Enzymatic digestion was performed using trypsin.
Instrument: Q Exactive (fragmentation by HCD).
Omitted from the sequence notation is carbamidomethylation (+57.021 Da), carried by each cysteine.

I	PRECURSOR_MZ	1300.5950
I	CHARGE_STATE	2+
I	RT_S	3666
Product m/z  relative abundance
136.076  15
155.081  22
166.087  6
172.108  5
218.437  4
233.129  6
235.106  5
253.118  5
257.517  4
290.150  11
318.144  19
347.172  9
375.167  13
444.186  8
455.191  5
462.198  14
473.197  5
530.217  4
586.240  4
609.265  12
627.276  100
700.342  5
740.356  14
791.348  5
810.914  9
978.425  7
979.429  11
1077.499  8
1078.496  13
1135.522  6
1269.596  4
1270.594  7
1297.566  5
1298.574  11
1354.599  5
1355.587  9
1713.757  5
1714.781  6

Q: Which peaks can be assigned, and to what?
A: 166.087 (y1 +F), 253.118 (y2 +S), 473.197 (y4 +YG), 530.217 (y5 +G), 627.276 (y6 +P), 740.356 (y7 +L), 700.342 (b7), 978.425 (b9 +YD), 1077.499 (b10 +V), 1297.566 (b12 +GY), 1354.599 (b13 +G), 1713.757 (b16 +PYV), 235.106 (y2-H2O), 455.191 (y4-H2O), 609.265 (y6-H2O), 375.167 (b4-H2O), 155.081 (internal GP), 318.144 (internal YGP), 462.198 (internal PGYGS), 136.076 (imm. Y)

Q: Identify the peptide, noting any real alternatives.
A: FGSTLGHYDVGYGPYVM(+15.99)LPGYGSF [95%]

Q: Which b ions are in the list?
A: b7, b9, b10, b12, b13 and b16.